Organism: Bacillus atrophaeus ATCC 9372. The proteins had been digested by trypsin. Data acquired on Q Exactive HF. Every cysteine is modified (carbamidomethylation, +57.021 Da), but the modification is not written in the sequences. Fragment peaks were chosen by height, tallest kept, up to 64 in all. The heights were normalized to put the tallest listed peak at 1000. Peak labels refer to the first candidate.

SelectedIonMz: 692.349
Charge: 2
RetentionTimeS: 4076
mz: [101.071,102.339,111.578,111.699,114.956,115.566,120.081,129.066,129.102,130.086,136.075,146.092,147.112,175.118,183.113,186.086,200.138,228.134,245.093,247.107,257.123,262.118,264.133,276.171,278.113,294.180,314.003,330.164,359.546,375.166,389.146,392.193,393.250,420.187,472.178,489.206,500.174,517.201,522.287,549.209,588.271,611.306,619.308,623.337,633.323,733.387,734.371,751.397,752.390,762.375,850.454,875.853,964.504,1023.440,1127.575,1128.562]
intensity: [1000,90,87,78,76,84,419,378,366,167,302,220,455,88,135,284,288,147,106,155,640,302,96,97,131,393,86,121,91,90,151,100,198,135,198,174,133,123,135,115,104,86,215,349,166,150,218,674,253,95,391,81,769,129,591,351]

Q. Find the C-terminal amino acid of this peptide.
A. K (lysine).

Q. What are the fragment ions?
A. 147.112 y(1); 294.180 y(2); 393.250 y(3); 522.287 y(4); 623.337 y(5); 751.397 y(6); 964.504 y(8); 1127.575 y(9); 129.066 b(2); 257.123 b(3); 420.187 b(4); 129.102 y(1)-H2O; 130.086 y(1)-NH3; 276.171 y(2)-H2O; 733.387 y(6)-H2O; 734.371 y(6)-NH3; 619.308 y(10)-H2O 2+; 517.201 b(5)-NH3; 101.071 a(2); 392.193 a(4); 186.086 internal GQ; 200.138 internal VQ-CO; 228.134 internal VQ; 278.113 internal YN; 330.164 internal TEV; 120.081 Imm-F; 136.075 Imm-Y

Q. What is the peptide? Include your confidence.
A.
1. AGQYNVQTEVFK - confident

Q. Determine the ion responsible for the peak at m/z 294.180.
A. For m/z 294.180, the assignment is y(2): the last 2 residues (FK), charge 1+.

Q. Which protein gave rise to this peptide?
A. Aspartokinase (BATR1942_06185, A0ABN3Z9D3), residues 280 to 291.